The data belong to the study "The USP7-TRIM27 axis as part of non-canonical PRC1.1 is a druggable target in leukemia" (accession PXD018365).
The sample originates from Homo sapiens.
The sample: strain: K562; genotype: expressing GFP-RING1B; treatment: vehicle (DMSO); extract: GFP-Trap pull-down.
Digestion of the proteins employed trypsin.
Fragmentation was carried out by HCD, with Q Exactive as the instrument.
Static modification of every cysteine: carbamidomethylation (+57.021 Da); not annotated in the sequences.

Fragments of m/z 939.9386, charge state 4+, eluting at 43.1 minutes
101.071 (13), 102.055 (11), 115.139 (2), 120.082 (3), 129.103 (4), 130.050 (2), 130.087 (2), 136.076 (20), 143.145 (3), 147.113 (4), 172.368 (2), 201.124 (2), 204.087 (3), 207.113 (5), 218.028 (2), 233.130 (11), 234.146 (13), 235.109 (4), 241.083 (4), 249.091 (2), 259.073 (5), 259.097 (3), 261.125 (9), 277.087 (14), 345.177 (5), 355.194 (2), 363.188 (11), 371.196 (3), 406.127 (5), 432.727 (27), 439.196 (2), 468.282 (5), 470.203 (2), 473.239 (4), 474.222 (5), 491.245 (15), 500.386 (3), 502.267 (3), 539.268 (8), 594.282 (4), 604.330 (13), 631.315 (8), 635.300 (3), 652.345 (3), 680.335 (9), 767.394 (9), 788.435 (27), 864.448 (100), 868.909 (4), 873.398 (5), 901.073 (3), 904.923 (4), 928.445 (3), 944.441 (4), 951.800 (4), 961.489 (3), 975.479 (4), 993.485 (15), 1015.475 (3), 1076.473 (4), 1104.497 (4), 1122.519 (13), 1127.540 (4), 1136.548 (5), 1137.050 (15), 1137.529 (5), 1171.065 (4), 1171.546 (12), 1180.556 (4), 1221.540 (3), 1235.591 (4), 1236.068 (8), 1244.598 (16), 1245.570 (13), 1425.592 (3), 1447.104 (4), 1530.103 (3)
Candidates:
1. YAQGFLPEKLPQQDHTTTTDSEM(ox)EEPYLQESK (prob. 90%)
Elemental formula: C163H246N40O60S; Calculated monoisotopic mass: 3755.7149 Da; Precursor mass error: +2.8 ppm; Cleavages seen: 13 of 31; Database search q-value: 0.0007; Source protein: Polyhomeotic-like protein 2 (PHC2, Q8IXK0); Observed mass: 3755.725 Da; Order not shown by the fragments: Y1-A2, Q3-L6, P7-D20, S21-E22
Fragment assignments:
  147.113 y1
  234.146 y2
  363.188 y3
  491.245 y4
  604.330 y5
  767.394 y6
  864.448 y7
  432.727 y7^2
  993.485 y8
  1122.519 y9
  235.109 b2
  680.335 b6
  1136.548 b20^2
  1244.598 b22^2
  129.103 y1-18
  130.087 y1-17
  345.177 y3-18
  473.239 y4-18
  474.222 y4-17
  975.479 y8-18
  1127.540 b20-18^2
  1171.065 b21-18^2
  1171.546 b21-17^2
  1235.591 b22-18^2
  1236.068 b22-17^2
  207.113 a2
  652.345 a6
  233.130 PY-28 internal
  249.091 EM(ox)-28 internal
  259.073 EM(ox)-18 internal
  261.125 PY internal
  277.087 EM(ox) internal
  406.127 EM(ox)E internal
  468.282 LPEK internal
  502.267 PYLQ internal
  101.071 Imm-Q
  102.055 Imm-E
  120.082 Imm-F
  136.076 Imm-Y